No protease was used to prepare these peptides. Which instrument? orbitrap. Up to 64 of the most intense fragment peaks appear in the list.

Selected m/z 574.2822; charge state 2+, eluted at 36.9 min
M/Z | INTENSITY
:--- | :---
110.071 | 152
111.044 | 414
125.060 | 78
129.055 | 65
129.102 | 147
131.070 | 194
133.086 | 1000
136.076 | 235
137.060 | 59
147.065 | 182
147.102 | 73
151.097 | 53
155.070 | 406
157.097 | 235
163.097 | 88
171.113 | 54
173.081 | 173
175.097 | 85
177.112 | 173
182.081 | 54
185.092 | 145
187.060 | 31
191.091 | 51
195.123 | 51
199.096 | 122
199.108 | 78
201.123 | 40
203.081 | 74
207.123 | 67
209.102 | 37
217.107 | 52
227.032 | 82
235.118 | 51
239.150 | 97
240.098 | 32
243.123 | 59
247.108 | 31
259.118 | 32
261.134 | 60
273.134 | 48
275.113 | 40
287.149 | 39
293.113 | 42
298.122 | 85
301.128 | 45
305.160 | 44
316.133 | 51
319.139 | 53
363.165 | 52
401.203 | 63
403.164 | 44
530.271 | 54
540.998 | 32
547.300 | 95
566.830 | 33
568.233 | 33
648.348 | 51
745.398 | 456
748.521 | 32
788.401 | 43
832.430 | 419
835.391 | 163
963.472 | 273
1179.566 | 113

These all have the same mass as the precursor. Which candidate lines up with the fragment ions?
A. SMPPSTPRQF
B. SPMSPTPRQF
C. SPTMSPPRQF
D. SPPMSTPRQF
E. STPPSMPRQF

Answer: B (SPMSPTPRQF).

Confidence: 99%
Ion assignments: 547.300 [y4] | 648.348 [y5] | 745.398 [y6] | 832.430 [y7] | 963.472 [y8] | 185.092 [b2] | 316.133 [b3] | 403.164 [b4] | 530.271 [y4-NH3] | 298.122 [b3-H2O] | 157.097 [a2]